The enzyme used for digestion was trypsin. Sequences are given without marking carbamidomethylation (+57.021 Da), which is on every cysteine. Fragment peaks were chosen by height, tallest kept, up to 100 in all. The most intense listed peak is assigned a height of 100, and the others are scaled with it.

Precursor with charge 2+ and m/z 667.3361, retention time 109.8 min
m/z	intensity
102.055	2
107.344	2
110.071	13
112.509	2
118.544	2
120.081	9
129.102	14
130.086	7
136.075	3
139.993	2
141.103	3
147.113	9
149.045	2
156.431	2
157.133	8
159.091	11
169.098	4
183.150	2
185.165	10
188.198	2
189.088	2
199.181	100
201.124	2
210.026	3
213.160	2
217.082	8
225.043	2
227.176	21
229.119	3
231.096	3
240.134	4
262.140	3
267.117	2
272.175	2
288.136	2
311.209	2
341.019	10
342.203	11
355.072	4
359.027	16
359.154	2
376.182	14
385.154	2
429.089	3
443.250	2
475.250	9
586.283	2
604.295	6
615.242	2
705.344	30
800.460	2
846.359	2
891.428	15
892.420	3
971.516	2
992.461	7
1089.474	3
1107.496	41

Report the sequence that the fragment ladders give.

Precursor m/z 667.3361, charge 2+, neutral mass 1332.658 Da.

From a start of water plus a proton (19.018), the y ions read from the C-terminal end:
y1 147.113: +128.095 = K
y2 262.140: +115.027 = D
y3 376.182: +114.042 = N
y4 475.250: +99.068 = V
y5 604.295: +129.045 = E
y6 705.344: +101.049 = T
y7 891.428: +186.084 = W
y8 992.461: +101.033 = T
y9 1107.496: +115.035 = D
The whole peptide (MH+) lies 226.17 above the last y ion, matching possibly L/I + L/I

b series, N-terminal end first, starting from the mass of a proton (1.007):
b2 227.176: +226.169 = possibly L/I + L/I
b3 342.203: +115.027 = D
b4 443.250: +101.047 = T

Putting the steps together: {226.169}DTWTEVNDK. This is not a full sequence.

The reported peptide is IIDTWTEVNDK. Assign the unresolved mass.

Gap 226.169 -> II (226.168)
The peptide's calculated mass is 1332.656 Da.

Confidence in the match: confident
Annotation: 102.055 [imm. E]; 129.102 [y1-H2O]; 130.086 [y1-NH3]; 147.113 [y1]; 159.091 [imm. W]; 189.088 [int(DT-CO)]; 199.181 [a2]; 201.124 [int(ID-CO)]; 217.082 [int(DT)]; 227.176 [b2]; 229.119 [int(ID)]; 231.096 [int(TE)]; 262.140 [y2]; 288.136 [int(TW)]; 342.203 [b3]; 359.154 [y3-NH3]; 376.182 [y3]; 443.250 [b4]; 475.250 [y4]; 586.283 [y5-H2O]; 604.295 [y5]; 705.344 [y6]; 891.428 [y7]; 992.461 [y8]; 1089.474 [y9-H2O]; 1107.496 [y9]